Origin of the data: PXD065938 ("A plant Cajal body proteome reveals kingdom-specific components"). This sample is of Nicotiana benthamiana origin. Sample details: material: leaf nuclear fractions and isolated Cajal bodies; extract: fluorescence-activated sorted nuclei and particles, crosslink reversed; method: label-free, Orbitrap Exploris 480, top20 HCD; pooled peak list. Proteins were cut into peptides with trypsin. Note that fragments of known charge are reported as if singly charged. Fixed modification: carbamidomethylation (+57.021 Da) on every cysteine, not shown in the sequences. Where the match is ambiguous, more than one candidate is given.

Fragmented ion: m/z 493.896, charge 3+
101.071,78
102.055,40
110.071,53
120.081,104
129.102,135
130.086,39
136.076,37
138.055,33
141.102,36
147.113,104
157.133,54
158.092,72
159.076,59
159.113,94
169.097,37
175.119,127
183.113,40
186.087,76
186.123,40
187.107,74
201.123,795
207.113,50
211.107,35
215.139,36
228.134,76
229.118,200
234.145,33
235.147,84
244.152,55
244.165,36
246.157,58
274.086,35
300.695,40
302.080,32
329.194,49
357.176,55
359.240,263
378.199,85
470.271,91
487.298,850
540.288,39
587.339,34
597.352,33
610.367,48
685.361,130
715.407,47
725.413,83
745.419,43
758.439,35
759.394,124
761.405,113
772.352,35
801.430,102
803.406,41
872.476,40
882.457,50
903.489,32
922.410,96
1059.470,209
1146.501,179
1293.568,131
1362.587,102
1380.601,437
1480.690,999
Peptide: VSFSHN[+0.9840]NDSLGSSK [tentative] or VSFSHNN[+0.9840]DSLGSSK [doubtful]
These differ only in where the modification sits.
Explained peaks (best match): 110.071 (imm H), 120.081 (imm F), 129.102 (y1-18), 130.086 (y1-17), 147.113 (y1), 159.113 (a2), 169.097 (b2-18), 187.107 (b2), 234.145 (y2), 378.199 (y4), 922.410 (y9), 1059.470 (y10), 1146.501 (y11), 1293.568 (y12), 1362.587 (y13-18), 1380.601 (y13)